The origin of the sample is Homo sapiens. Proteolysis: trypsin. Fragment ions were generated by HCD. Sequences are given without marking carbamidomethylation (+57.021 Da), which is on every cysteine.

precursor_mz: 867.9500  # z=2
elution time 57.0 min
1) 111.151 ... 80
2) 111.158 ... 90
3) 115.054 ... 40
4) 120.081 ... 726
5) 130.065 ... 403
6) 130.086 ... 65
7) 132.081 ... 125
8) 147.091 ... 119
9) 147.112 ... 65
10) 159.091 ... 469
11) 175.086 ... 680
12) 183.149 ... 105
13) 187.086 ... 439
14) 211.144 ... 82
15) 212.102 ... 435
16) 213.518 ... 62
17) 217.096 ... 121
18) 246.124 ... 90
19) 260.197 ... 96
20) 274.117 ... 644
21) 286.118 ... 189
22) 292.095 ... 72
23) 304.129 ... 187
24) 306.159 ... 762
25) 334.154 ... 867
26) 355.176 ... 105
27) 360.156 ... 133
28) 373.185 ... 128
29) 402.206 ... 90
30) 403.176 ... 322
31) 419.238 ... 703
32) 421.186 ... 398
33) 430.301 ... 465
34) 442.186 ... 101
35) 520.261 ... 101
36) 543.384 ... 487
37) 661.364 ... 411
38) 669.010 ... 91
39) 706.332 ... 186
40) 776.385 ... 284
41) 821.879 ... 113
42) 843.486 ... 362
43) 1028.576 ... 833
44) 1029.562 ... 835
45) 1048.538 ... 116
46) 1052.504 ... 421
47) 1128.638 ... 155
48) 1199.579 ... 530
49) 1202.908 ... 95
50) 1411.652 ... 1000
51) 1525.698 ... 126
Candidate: FWSWVGQANDIGLLK as its M+1 isotope
Estimated confidence: 65%
Alternatives: FWSWVGQ(deam)ANDIGLLK, probability 20%
Organism: Homo sapiens
Fragment matches for the leading candidate: 120.081 -> imm F; 130.086 -> y1-17; 147.112 -> y1; 159.091 -> imm W; 260.197 -> y2; 306.159 -> a2; 334.154 -> b2; 355.176 -> internal-SWV-18; 373.185 -> internal-SWV; 403.176 -> b3-18; 421.186 -> b3; 430.301 -> y4; 543.384 -> y5; 706.332 -> b5; 843.486 -> y8; 1028.576 -> y10